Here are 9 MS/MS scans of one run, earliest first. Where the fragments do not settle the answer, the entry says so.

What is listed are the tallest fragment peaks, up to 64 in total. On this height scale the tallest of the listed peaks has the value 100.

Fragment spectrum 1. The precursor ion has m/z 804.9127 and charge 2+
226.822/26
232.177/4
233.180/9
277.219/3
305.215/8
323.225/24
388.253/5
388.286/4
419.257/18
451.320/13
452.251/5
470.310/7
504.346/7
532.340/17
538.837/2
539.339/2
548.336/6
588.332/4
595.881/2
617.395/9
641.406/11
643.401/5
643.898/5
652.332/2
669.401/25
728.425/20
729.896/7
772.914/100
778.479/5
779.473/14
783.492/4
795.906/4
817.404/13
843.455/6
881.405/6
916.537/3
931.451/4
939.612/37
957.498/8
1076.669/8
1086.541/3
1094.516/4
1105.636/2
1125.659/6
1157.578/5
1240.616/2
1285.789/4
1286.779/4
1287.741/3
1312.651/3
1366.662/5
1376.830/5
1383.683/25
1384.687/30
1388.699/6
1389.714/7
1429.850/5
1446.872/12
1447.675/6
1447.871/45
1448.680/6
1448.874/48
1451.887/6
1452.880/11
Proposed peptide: (+304.21)-M(+15.99)AENN(+0.98)GGYK(+304.21) (0.85)
Mass error: -0.1 ppm
Intensity explained: 29%
Bond coverage: 6 of 8
Identified fragments: 451.32 y1, 728.43 y4, 843.46 y5, 957.50 y6, 1086.54 y7, 1157.58 y8, 452.25 b1, 652.33 b3, 881.41 b5, 588.33 b3-64, 817.40 b5-64, 931.45 b7-64, 1094.52 b8-64, 772.91 parent-64^2, 795.91 parent-18^2, 305.22 cleaved tag

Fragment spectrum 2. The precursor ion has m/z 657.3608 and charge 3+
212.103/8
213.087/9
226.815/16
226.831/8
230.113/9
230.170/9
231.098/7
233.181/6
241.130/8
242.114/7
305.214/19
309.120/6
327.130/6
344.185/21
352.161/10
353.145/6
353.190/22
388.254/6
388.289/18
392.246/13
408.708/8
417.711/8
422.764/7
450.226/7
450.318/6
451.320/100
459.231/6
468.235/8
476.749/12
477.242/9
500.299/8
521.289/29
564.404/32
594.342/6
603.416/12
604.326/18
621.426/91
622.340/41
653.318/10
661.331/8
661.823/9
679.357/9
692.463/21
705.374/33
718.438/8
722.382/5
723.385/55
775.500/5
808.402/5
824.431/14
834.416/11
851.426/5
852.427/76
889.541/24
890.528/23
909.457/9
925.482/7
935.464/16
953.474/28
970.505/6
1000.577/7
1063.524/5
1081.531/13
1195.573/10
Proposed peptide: (+304.21)-SETTETQNT(-18.01)AGLK(+304.21) (0.90)
Mass error: -0.4 ppm
Intensity explained: 70%
Bond coverage: 12 of 12
Species: Bdellovibrio bacteriovorus
Identified fragments: 451.32 y1, 564.40 y2, 621.43 y3, 692.46 y4, 775.50 y5, 388.25 y5^2, 889.54 y6, 392.25 b1, 521.29 b2, 622.34 b3, 723.39 b4, 852.43 b5, 953.47 b6, 1081.53 b7, 1195.57 b8, 603.42 y3-18, 1000.58 y7-17, 500.30 y7-18^2, 604.33 b3-18, 705.37 b4-18, 834.42 b5-18, 935.46 b6-18, 1063.52 b7-18, 594.34 a3, 824.43 a5, 925.48 a6, 212.10 int. T(-18.01)AG, 213.09 int. ET-18, 230.11 int. TQ, 231.10 int. ET, 305.21 cleaved tag

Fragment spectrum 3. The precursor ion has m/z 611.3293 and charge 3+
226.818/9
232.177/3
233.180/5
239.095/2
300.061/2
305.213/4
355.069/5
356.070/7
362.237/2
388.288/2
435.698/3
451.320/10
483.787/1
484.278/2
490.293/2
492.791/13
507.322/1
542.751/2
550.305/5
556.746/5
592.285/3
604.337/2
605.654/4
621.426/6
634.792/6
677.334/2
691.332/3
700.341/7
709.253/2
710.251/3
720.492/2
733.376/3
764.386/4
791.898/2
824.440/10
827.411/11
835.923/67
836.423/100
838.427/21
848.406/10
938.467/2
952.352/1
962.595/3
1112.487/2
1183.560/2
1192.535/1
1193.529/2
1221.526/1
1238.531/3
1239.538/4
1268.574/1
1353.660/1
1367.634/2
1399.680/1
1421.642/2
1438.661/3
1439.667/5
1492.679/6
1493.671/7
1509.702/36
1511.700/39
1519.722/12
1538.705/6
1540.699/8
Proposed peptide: (+304.21)-GQNEDQNVGIK(+304.21) + a sodium ion in place of a proton (+21.982 Da) (site open) (0.40)
Identified fragments: 451.32 y1, 621.43 y3, 720.49 y4, 962.60 y6, 550.31 y7^2, 362.24 b1, 490.29 b2, 604.34 b3, 733.38 b4, 1112.49 b7, 1268.57 b9, 605.65 parent-17^3, 305.21 cleaved tag

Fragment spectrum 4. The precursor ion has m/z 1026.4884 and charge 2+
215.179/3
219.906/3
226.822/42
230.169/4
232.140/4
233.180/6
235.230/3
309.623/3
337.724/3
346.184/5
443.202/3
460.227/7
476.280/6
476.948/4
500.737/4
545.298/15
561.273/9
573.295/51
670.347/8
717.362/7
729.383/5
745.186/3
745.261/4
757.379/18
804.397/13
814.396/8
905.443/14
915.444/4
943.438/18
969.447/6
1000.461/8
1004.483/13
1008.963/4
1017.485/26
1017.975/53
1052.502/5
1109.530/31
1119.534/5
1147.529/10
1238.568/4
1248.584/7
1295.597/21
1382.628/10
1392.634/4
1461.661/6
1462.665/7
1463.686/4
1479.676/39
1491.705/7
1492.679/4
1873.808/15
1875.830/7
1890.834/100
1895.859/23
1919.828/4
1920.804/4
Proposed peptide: (+304.21)-NGN(-17.03)PSGEGFTSGVTNNGR (0.70)
Identified fragments: 232.14 y2, 346.18 y3, 460.23 y4, 561.27 y5, 717.36 y7, 804.40 y8, 905.44 y9, 1052.50 y10, 1109.53 y11, 1238.57 y12, 1295.60 y13, 1382.63 y14, 1479.68 y15, 476.28 b2, 573.30 b3, 670.35 b4, 757.38 b5, 814.40 b6, 943.44 b7, 1000.46 b8, 1147.53 b9, 1248.58 b10, 1392.63 b12, 1491.71 b13, 443.20 y4-17, 1461.66 y15-18, 1462.67 y15-17, 545.30 a3, 729.38 a5, 915.44 a7, 1119.53 a9, 1017.49 parent-18^2, 1017.98 parent-17^2

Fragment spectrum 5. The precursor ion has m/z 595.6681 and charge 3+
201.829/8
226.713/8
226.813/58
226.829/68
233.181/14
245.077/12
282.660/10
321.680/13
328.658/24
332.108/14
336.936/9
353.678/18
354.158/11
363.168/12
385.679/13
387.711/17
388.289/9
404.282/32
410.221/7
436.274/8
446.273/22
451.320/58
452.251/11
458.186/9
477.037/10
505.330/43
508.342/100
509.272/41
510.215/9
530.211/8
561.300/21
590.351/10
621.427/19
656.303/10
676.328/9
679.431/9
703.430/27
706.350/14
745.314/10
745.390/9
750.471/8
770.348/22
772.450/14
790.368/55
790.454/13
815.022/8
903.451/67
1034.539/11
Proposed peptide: (+304.21)-VTPTSEDELGK(+304.21) isolated at M+1 (0.99)
Intensity explained: 33%
Bond coverage: 7 of 10
Identified fragments: 451.32 y1, 508.34 y2, 621.43 y3, 750.47 y4, 404.28 b1, 505.33 b2, 703.43 b4, 1034.54 b7, 772.45 b5-18, 332.11 int. SED, 530.21 int. PTSED

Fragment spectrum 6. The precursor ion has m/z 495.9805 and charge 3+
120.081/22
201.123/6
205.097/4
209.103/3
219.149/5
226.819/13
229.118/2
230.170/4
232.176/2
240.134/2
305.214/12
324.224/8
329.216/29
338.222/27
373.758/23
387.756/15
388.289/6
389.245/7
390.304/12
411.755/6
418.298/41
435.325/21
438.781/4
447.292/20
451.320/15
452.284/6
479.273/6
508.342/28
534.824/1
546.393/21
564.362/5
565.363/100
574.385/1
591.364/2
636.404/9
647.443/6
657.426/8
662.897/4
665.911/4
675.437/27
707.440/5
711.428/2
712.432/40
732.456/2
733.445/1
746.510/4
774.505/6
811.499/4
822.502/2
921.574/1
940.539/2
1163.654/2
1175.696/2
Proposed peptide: LK(+304.21)EVFGGK(+304.21) (0.99)
Mass error: -1.0 ppm
Intensity explained: 63%
Bond coverage: 6 of 7
Species: Bdellovibrio bacteriovorus
Identified fragments: 451.32 y1, 508.34 y2, 565.36 y3, 712.43 y4, 811.50 y5, 940.54 y6, 546.39 b2, 675.44 b3, 338.22 b3^2, 774.51 b4, 387.76 b4^2, 921.57 b5, 657.43 b3-18, 329.22 b3-18^2, 452.28 b5-18^2, 647.44 a3, 746.51 a4, 201.12 int. EV-28, 205.10 int. FG, 229.12 int. EV, 120.08 imm(F), 305.21 cleaved tag

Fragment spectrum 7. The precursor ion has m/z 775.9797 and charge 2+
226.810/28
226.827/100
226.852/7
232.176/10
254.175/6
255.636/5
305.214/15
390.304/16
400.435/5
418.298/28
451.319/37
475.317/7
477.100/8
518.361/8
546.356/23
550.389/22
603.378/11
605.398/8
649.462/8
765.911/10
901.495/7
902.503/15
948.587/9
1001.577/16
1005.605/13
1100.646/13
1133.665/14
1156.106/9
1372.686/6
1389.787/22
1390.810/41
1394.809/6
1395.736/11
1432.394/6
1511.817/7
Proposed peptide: (+304.21)-IGAGPW(+15.99)VVK(+304.21) (0.65); else (+304.21)-IGAGP(+15.99)WVVK(+304.21) (0.10)
Identified fragments (best match): 451.32 y1, 550.39 y2, 649.46 y3, 948.59 y5, 1005.61 y6, 1133.67 y8, 418.30 b1, 475.32 b2, 546.36 b3, 603.38 b4, 902.50 b6, 1001.58 b7, 1100.65 b8, 390.30 a1, 518.36 a3, 305.21 cleaved tag

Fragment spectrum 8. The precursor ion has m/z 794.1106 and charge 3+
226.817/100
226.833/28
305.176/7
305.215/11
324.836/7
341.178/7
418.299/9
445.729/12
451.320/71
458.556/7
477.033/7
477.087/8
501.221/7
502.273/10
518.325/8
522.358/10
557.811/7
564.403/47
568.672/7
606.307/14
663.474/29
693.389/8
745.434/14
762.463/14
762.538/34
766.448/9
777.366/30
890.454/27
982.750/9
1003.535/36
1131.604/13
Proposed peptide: (+304.21)-DAN(+0.98)GNILQDGDTVVVIK(+304.21) (0.95)
Mass error: -1.8 ppm
Intensity explained: 51%
Bond coverage: 9 of 16
Species: Bdellovibrio bacteriovorus
Identified fragments: 451.32 y1, 564.40 y2, 663.47 y3, 762.54 y4, 606.31 b3, 777.37 b5, 890.45 b6, 1003.54 b7, 1131.60 b8, 305.22 cleaved tag

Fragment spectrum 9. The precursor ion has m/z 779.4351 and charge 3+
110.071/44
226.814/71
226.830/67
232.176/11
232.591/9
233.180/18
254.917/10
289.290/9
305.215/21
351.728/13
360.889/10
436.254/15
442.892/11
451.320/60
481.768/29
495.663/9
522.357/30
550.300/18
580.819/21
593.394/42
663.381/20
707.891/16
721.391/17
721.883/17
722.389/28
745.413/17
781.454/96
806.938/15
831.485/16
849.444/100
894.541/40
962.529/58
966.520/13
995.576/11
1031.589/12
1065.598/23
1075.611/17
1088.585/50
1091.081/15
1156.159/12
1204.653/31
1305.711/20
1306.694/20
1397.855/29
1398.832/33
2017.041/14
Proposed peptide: (+304.21)-MNIGQ(+0.98)ILETHLGMAAK(+304.21) (0.55)
Identified fragments: 451.32 y1, 522.36 y2, 593.39 y3, 781.45 y5, 894.54 y6, 1031.59 y7, 436.25 b1, 550.30 b2, 663.38 b3, 849.44 b5, 962.53 b6, 1075.61 b7, 1204.65 b8, 1305.71 b9, 721.88 b10^2, 806.94 b12^2, 110.07 imm(H), 305.22 cleaved tag, 722.39 b10^2 iso1

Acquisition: The digesting enzyme was trypsin. Acquisition instrument: Orbitrap Fusion Lumos.